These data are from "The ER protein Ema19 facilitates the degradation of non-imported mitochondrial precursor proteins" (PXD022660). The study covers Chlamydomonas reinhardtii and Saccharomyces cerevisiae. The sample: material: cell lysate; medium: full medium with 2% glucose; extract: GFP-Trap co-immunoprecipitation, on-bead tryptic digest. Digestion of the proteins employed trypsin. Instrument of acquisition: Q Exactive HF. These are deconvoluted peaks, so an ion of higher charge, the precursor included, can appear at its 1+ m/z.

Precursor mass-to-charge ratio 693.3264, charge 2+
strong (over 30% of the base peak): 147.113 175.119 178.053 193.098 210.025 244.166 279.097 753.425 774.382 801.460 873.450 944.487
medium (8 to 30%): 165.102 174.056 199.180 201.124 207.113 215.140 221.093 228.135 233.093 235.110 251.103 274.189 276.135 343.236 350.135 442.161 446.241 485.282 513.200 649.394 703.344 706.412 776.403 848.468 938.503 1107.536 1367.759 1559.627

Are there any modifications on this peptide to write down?
No.

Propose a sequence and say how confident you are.
YDYAVAEQCPVK
Reliability: very strong, 98%
Alternatives: -

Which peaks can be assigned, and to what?
147.11 y1+
343.24 y3+
446.24 y4+
703.34 y6+
774.38 y7+
873.45 y8+
944.49 y9+
279.10 b2+
442.16 b3+
513.20 b4+
251.10 a2+
350.14 int(DYA)

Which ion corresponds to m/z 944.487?
The peak at m/z 944.487 is the ion y9+, which here means the last 9 residues (AVAEQCPVK), charge 1+.

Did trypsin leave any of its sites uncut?
Zero missed sites.

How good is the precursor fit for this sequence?
By calculation the m/z is 693.3239, which means an error of +3.6 ppm.

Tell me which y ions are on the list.
y1, y3, y4, y6, y7, y8 and y9.